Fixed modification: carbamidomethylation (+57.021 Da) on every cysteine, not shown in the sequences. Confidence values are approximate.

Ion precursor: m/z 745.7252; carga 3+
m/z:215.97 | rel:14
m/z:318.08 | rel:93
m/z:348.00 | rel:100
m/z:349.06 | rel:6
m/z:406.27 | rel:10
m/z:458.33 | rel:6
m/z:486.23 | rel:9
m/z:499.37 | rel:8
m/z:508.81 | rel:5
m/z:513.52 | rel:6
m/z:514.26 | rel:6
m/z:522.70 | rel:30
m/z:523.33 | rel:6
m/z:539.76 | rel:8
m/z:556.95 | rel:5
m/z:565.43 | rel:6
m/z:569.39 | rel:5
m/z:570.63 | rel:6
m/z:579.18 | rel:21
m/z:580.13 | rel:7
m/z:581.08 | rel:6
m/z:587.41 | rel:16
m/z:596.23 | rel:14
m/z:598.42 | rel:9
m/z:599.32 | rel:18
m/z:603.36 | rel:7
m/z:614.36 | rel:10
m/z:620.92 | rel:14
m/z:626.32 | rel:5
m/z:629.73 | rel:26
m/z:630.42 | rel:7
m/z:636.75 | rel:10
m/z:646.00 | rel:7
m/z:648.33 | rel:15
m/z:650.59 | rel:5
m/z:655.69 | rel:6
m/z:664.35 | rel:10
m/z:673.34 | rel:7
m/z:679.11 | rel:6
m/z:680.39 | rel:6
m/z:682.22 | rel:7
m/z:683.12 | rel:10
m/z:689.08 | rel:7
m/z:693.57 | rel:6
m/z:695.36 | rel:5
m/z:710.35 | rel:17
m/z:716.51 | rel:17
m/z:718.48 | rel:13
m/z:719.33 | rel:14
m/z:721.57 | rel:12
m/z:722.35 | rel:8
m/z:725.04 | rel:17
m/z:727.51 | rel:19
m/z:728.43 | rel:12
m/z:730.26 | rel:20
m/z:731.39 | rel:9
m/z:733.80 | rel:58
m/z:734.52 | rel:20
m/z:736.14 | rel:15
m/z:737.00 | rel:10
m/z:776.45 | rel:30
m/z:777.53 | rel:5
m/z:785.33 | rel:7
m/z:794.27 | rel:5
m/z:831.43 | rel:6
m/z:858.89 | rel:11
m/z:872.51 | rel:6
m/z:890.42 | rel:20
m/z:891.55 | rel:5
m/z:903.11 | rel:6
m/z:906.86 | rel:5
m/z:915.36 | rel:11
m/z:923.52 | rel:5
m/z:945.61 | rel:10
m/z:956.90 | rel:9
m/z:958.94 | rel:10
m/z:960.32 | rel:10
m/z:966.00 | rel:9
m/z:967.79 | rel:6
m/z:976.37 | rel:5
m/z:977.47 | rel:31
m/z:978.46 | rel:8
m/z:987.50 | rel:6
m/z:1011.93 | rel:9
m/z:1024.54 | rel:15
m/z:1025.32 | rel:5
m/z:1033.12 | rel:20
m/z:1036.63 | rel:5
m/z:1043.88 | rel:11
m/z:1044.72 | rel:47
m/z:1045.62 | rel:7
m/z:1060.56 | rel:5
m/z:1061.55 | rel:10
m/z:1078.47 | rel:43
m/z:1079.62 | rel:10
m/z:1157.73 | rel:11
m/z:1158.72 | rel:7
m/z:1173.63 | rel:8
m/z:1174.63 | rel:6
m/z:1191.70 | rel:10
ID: AVIERFN(deam)NVLTSNGAEITGTK
Match probability: 0.80
Close rivals: AVIERFNN(deam)VLTSNGAEITGTK [0.15]
Localization is not certain.
Observed mass: 2234.154 Da
Matched peaks for the first candidate:
406.27  y4
522.70  b9²⁺
539.76  y11²⁺
569.39  b5
579.18  b10²⁺
587.41  y12-H2O²⁺
596.23  y12²⁺
620.92  b11-H2O²⁺
629.73  b11²⁺
648.33  y6
664.35  b12-H2O²⁺
673.34  b12²⁺
719.33  y7
721.57  b13-H2O²⁺
730.26  b13²⁺
776.45  y8
777.53  y8 M+1
831.43  b7
858.89  b16²⁺
872.51  y9-H2O
890.42  y9
891.55  y9 M+1
915.36  b17²⁺
966.00  b18²⁺
976.37  y18²⁺
977.47  y10
978.46  y10 M+1
1033.12  y19²⁺
1044.72  b20²⁺ or b9
1078.47  y11
1079.62  y11 M+1
1157.73  b10
1158.72  b10 M+1
1173.63  y12-H2O
1174.63  y12-H2O M+1
1191.70  y12

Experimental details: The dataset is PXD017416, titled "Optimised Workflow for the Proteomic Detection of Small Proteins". Organism of origin: Bacillus subtilis subsp. subtilis str. 168. The sample: strain: 168 trp+; material: cells (intracellular proteins); extract: Lys-C digest; method: LTQ Orbitrap Elite, CID. MS/MS fragmentation: CID. Fragment m/z values are accurate only to about 0.5.